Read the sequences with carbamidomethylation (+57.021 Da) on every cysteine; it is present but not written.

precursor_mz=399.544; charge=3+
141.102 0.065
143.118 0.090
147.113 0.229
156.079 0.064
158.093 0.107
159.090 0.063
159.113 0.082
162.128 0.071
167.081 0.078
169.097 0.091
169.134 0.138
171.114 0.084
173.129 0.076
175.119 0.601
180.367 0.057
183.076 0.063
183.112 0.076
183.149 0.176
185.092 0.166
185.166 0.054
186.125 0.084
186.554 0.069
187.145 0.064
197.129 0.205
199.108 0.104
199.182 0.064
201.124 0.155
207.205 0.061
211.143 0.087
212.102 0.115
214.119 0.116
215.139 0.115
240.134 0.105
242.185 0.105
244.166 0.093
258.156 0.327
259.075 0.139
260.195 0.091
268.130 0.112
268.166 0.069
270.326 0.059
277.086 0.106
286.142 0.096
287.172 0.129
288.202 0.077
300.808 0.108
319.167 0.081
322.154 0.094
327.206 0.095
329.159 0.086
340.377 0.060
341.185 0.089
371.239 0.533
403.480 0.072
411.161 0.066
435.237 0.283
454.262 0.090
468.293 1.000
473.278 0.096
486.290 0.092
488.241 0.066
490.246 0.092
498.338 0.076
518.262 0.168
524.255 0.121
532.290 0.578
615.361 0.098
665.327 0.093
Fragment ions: 158.093 (y(1)-NH3), 175.119 (y(1)), 242.185 (b(2)), 258.156 (y(2)-CH4SO), 322.154 (y(2)), 371.239 (y(3)-CH4SO), 435.237 (y(3)), 454.262 (b(4)-CH4SO), 468.293 (y(4)-CH4SO), 518.262 (b(4)), 532.290 (y(4)), 615.361 (y(5)-CH4SO), 665.327 (b(5))
Likeliest peptide: LKEM(ox)FPLM(ox)R
P(correct): 99%
PTMs: oxidation on M4 and oxidation on M8 | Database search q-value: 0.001 | Source protein: Cytochrome P450 3A18 (Cyp3a18, Q64581) | Location: 142-150 | Taxon: Rattus norvegicus | Residues the ladder does not order: L1-K2, E3-M4

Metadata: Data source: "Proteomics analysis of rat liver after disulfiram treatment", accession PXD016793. The sample was obtained from Rattus norvegicus. Liver homogenized in sodium deoxycholate buffer, reduced/alkylated (TCEP, chloroacetamide), trypsin digested, SDB-RPS StageTip cleanup; nanoLC C18 120 min gradient, Q Exactive HF-X DDA top20 HCD positive mode; MaxQuant LFQ. Experimental condition: strain: Sprague-Dawley; material: liver; treatment: none (standard diet alone); dose: 0 mg/kg body weight; medium: standard diet; time: 12 weeks. The proteins had been digested by trypsin. How were the ions fragmented? By HCD.